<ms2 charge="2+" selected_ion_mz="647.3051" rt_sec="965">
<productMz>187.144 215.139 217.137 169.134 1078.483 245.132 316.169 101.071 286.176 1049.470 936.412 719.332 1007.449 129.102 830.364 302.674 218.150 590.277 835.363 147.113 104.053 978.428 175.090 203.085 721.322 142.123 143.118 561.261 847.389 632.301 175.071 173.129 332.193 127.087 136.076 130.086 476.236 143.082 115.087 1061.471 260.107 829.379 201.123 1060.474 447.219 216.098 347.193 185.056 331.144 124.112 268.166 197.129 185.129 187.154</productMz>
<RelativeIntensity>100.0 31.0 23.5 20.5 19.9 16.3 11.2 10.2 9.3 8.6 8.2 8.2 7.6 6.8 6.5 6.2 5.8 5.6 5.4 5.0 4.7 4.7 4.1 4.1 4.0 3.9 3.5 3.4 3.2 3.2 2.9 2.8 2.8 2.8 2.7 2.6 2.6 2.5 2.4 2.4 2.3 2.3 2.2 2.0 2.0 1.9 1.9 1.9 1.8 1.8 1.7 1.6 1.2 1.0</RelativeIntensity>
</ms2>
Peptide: IMAMQSANDNAK
Conf.: 99%
PTMs: none
Molecular formula: C51H88N16O19S2
Precursor mass error: +8.0 ppm
Explained intensity: 31%
Bonds covered: 9 of 11
Measured neutral mass: 1292.596 Da
Fragment assignments:
147.11  y1 +K
218.15  y2 +A
332.19  y3 +N
447.22  y4 +D
561.26  y5 +N
632.30  y6 +A
719.33  y7 +S
978.43  y9 +MQ
1049.47  y10 +A
245.13  b2 +IM
316.17  b3 +A
847.39  b8
129.10  y1-H2O
130.09  y1-NH3
201.12  y2-NH3
217.14  a2
331.14  internal AMQ
101.07  immonium Q
104.05  immonium M

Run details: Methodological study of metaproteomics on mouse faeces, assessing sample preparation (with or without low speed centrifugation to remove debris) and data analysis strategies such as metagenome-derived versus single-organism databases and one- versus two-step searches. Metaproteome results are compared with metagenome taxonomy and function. Digestion: trypsin. These are HCD spectra acquired on Q Exactive HF.